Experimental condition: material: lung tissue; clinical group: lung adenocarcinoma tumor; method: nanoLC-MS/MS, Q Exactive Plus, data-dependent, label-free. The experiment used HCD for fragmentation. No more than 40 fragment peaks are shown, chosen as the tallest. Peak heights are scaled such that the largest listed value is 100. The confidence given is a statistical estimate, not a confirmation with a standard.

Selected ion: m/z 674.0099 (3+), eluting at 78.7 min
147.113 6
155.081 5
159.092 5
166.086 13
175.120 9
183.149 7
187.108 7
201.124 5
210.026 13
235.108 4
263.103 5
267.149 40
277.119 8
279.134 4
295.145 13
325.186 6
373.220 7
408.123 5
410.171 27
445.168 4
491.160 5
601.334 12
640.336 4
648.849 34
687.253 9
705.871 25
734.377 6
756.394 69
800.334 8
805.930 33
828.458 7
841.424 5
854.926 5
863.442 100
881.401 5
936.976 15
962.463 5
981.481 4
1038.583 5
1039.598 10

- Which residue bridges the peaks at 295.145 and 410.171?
  The two peaks differ by 115.026; this matches asparagine (N) with deamidation, residue mass 115.027.

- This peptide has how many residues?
  Length: 17 residues.

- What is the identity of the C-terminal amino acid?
  R = arginine.

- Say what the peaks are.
  863.442 y15++, 756.394 y13++, 267.149 a2, 648.849 y11++, 805.930 y14++, 410.171 b3, 705.871 y12++, 936.976 y16++, 295.145 b2, 175.120 y1, 373.220 y3, 263.103 int(FN(deam)), 201.124 int(VT), 854.926 y15-NH3++, 640.336 y11-NH3++, 235.108 int(FN(deam)-CO)

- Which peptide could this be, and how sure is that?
  * FFN(deam)VTNPEEILRGETPR - almost certain, 99%

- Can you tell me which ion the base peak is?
  At m/z 863.442: y15++, corresponding to the last 15 residues (NVTNPEEILRGETPR), charge 2+.